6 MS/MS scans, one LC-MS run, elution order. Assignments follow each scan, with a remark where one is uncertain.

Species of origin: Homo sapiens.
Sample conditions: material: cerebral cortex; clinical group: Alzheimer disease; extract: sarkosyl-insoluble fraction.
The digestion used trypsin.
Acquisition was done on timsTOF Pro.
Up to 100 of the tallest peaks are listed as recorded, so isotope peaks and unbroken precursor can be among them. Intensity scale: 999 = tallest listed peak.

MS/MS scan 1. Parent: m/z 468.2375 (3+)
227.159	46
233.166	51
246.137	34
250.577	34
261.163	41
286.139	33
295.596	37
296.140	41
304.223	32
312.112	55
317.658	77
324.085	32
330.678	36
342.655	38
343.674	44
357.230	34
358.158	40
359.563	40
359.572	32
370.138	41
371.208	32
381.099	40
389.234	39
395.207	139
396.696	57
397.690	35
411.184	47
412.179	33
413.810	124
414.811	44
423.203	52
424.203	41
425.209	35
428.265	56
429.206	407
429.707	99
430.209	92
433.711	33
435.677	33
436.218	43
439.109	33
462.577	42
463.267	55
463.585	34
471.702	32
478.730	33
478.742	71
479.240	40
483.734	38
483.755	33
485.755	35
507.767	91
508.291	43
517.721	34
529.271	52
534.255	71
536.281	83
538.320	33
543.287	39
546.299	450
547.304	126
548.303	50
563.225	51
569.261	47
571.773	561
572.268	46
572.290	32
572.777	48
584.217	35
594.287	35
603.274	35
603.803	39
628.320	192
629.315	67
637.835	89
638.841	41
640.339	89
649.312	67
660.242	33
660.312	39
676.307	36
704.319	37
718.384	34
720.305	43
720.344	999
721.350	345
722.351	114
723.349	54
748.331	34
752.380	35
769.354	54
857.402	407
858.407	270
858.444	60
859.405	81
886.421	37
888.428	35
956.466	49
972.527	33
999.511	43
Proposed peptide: FLGEVHC[+71.0371]GTNVR (firm)
Peaks accounted for:
233.166  a2
261.163  b2
312.112  int. HC[+71.0371]
371.208  y3-NH3
411.184  int. VHC[+71.0371]
423.203  int. GEVH
429.206  b7++
429.707  b7++ isotope
430.209  b7++ 2nd isotope
478.742  y8++
479.240  y8++ isotope
529.271  y5-NH3
534.255  y9-H2O++
546.299  b5
547.304  b5 isotope
548.303  b5 2nd isotope
571.773  y10++
628.320  y11++
720.344  y6
721.350  y6 isotope
722.351  y6 2nd isotope
723.349  y6 3rd isotope
857.402  b7
858.407  b7 isotope
859.405  b7 2nd isotope
956.466  y8

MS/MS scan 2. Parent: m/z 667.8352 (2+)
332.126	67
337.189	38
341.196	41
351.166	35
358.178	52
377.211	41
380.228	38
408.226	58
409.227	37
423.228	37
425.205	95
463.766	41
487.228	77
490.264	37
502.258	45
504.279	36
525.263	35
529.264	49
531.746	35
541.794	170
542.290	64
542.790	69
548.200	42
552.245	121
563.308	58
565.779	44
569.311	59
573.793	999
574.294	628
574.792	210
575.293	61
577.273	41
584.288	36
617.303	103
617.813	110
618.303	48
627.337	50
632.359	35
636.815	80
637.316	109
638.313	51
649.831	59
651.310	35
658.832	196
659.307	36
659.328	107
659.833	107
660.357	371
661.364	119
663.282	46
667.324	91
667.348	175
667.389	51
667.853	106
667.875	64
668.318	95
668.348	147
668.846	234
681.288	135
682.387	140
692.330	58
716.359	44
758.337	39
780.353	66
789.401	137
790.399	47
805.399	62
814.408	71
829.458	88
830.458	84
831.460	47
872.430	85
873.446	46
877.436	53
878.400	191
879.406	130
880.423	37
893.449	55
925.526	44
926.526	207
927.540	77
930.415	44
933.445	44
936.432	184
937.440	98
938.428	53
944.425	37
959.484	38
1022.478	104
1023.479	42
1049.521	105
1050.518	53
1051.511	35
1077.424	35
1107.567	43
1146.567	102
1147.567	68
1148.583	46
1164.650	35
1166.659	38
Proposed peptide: QAIELVESGGM[+15.9949]GK (good)
Peaks accounted for:
351.166  y3
425.205  b4-NH3
552.245  y6
658.832  parent-H2O++
659.328  parent-H2O++ isotope
659.833  parent-H2O++ 2nd isotope
663.282  y7-H2O
681.288  y7
716.359  y8-CH4SO
780.353  y8
893.449  y9
1022.478  y10
1023.479  y10 isotope

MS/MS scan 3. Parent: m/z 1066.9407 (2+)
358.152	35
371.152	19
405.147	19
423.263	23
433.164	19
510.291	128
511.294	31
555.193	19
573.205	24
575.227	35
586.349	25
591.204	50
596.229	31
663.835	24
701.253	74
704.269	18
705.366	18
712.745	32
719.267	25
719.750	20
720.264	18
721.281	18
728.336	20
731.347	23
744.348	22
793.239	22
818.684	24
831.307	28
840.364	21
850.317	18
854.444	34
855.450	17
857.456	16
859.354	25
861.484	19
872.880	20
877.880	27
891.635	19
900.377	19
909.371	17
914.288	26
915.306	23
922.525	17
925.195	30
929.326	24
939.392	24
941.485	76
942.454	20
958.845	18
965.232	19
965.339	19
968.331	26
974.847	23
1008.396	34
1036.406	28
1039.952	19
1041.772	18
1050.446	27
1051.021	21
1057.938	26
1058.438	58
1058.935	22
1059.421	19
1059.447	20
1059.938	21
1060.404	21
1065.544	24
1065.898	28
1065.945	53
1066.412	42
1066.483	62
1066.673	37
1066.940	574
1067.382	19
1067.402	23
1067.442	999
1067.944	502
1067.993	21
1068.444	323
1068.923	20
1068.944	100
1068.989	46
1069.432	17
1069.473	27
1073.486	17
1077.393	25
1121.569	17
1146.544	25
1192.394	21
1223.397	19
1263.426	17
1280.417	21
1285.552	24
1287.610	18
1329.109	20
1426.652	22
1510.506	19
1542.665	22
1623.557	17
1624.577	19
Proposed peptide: EGETC[+71.0371]GAEDNDSC[+71.0371]GISLYK (firm)
Peaks accounted for:
423.263  y3
510.291  y4
511.294  y4 isotope
573.205  b5-H2O
591.204  b5
701.253  b7-H2O
719.267  b7
720.264  b7 isotope
854.444  y7
855.450  y7 isotope
900.377  y16-H2O++
909.371  y16++
941.485  y8
1057.938  parent-H2O++
1058.438  parent-NH3++
1058.935  parent-NH3++ isotope
1066.940  parent++
1067.442  parent++ isotope
1067.944  parent++ 2nd isotope
1068.444  parent++ 3rd isotope
1077.393  b10
1192.394  b11
1285.552  y11
1510.506  b14
1542.665  y14
1623.557  b15

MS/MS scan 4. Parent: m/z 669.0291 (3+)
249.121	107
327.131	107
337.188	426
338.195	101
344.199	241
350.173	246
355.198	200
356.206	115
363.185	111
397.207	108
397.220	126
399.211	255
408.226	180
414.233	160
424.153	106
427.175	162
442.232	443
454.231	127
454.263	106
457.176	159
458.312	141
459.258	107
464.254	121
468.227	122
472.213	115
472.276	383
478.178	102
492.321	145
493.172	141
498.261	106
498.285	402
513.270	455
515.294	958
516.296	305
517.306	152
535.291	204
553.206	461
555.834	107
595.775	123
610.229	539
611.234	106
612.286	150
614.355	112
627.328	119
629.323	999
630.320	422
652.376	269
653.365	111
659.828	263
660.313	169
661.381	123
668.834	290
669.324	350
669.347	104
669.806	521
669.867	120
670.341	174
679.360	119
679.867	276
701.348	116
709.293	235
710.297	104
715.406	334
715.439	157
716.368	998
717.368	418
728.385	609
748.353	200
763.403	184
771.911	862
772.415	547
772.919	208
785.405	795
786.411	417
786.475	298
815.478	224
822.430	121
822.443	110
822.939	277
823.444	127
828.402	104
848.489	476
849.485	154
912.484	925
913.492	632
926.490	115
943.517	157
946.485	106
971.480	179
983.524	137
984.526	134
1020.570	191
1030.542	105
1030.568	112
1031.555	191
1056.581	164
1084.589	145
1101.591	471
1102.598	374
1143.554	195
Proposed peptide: ITFTPSSGIASEVTVPKDR (firm)
Peaks accounted for:
344.199  b3-H2O
498.261  y4-NH3
515.294  y4
516.296  y4 isotope
614.355  y5
629.323  b6-H2O
679.867  y13++
715.406  y6
716.368  b7-H2O
717.368  b7-H2O isotope
763.403  y15-NH3++
771.911  y15++
772.415  y15++ isotope
772.919  y15++ 2nd isotope
822.430  y16++
926.490  y8-NH3
943.517  y8
946.485  y18++
1030.542  y9
1101.591  y10
1102.598  y10 isotope

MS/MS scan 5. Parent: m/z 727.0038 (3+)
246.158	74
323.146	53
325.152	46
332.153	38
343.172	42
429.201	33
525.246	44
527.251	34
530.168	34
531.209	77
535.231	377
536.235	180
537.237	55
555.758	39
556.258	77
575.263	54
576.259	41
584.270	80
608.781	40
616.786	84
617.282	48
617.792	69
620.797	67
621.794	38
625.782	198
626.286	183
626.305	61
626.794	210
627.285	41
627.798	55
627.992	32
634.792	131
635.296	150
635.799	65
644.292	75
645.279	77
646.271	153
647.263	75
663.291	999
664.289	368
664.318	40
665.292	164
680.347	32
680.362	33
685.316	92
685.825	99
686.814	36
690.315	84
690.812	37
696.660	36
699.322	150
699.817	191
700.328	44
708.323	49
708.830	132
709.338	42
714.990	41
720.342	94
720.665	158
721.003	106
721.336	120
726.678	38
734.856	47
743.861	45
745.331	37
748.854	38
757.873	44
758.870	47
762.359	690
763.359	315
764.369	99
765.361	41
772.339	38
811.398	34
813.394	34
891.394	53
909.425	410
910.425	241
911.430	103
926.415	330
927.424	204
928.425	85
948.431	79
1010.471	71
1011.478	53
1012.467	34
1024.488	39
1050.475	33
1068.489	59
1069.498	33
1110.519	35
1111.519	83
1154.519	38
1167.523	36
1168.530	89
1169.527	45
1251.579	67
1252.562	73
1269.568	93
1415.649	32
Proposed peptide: [-17.0265]-QASQHHGASPGAGTSAGC[+71.0371]PFEK (good)
Peaks accounted for:
525.246  y10-H2O++
535.231  b5
536.235  b5 isotope
537.237  b5 2nd isotope
576.259  b13-H2O++
690.315  y14++
690.812  y14++ isotope
745.331  y16-H2O++
891.394  y18++
909.425  y8
910.425  y8 isotope
911.430  y8 2nd isotope
1010.471  y9
1011.478  y9 isotope
1050.475  y10-NH3
1252.562  b14-H2O
Apparently also in the isolation window: GPQLFHMDPSGTFVQC[+71.0371]DAR, charge 3, m/z 726.34; its peaks: y2 246.158, y5 663.291, y6 762.359, b7 811.398, b11 1167.523, y11 1251.579, b13 1415.649

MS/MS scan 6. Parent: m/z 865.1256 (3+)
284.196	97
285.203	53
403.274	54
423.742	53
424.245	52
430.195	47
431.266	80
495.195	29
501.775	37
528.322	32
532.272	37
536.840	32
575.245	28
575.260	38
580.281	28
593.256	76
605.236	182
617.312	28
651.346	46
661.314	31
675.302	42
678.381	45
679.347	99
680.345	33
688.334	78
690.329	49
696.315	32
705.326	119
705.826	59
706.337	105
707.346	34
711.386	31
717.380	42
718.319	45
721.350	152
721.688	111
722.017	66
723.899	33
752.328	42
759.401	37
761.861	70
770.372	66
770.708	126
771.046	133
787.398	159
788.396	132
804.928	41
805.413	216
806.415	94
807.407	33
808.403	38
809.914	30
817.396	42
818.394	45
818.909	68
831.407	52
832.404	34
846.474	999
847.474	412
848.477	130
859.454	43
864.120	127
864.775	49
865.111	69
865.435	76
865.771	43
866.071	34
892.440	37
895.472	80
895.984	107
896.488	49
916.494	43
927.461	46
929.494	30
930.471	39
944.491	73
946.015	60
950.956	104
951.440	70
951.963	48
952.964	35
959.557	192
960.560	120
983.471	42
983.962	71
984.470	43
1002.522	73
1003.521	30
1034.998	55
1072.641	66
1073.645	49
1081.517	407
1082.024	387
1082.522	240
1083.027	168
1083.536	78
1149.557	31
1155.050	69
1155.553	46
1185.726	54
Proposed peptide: GAAEM[+15.9949]VLQTISASKGETGPM[+15.9949]VAATLK (tentative)
Peaks accounted for:
423.742  y8++
424.245  y8++ isotope
575.245  b6
651.346  y13-NH3++
688.334  b7
846.474  y8
847.474  y8 isotope
848.477  y8 2nd isotope
865.111  parent+++
944.491  y19-H2O++
1081.517  b22++
1082.024  b22++ isotope
1082.522  b22++ 2nd isotope
1083.027  b22++ 3rd isotope
Apparently also in the isolation window: ESVNYLVSQQNM[+15.9949]LLIPASFSPLK, charge 3, m/z 865.46; its peaks: b4 430.195, b5 593.256, y6 678.381, b6 706.337, b7 805.413, b8 892.440, y9 959.557, y10 1072.641, y11 1185.726